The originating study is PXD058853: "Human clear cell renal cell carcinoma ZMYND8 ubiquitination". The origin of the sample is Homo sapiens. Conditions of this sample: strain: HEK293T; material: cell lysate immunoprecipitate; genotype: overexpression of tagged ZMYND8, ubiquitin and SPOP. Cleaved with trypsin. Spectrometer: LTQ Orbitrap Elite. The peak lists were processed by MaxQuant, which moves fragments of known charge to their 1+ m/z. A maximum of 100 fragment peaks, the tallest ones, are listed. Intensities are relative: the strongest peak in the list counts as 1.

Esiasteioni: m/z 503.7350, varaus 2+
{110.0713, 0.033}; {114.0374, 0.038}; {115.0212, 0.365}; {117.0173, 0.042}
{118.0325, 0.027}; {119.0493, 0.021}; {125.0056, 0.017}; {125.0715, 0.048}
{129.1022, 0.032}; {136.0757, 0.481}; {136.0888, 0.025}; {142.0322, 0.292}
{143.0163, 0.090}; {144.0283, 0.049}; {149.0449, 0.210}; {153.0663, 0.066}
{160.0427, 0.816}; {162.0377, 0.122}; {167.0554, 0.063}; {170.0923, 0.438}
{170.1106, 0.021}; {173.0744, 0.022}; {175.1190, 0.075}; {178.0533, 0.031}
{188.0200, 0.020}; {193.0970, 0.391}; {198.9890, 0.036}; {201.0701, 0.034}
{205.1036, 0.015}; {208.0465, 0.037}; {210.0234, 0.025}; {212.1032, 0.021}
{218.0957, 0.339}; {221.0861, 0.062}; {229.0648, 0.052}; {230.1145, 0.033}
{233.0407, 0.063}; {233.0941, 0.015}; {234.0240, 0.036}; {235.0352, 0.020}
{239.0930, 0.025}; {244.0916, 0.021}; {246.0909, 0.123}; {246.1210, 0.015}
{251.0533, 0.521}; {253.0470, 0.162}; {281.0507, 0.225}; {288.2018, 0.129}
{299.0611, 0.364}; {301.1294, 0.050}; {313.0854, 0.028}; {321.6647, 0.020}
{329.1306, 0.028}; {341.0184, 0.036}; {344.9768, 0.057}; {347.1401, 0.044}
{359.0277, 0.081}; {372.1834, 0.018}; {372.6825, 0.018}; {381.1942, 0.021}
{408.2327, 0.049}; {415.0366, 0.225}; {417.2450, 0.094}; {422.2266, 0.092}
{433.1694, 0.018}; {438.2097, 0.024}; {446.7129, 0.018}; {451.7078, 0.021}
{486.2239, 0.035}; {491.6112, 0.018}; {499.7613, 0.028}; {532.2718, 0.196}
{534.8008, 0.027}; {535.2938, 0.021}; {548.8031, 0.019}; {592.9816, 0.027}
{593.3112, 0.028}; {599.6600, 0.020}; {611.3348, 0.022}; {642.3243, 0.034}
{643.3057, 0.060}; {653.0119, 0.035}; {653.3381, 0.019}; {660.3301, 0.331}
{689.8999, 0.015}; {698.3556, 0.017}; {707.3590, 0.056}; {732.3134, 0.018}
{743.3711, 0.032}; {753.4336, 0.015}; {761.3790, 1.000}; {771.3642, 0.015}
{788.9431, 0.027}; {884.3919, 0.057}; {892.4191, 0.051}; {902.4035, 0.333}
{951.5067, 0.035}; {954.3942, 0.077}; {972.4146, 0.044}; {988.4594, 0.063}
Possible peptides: {"NMTQDELR": "99%"}
Mods: none | Calculated monoisotopic mass: 1005.4549 Da | Mass error: +0.5 ppm | Bond coverage: 7 of 7 | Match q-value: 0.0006 | Protein: ELAV-like protein 1 (ELAVL1, Q15717) | Location: 30-37 | Organism: Homo sapiens | Measured neutral mass: 1005.455 Da | Cleavage: one end was not made by the enzyme | Residues the ladder does not order: none
Assigned peaks: 175.1190 -> y(1), 288.2018 -> y(2), 417.2450 -> y(3), 532.2718 -> y(4), 660.3301 -> y(5), 761.3790 -> y(6), 381.1942 -> y(6)²⁺, 892.4191 -> y(7), 446.7129 -> y(7)²⁺, 246.0909 -> b(2), 347.1401 -> b(3), 642.3243 -> y(5)-H2O, 643.3057 -> y(5)-NH3, 321.6647 -> y(5)-H2O²⁺, 743.3711 -> y(6)-H2O, 372.1834 -> y(6)-H2O²⁺, 372.6825 -> y(6)-NH3²⁺, 229.0648 -> b(2)-NH3, 329.1306 -> b(3)-H2O, 218.0957 -> a(2)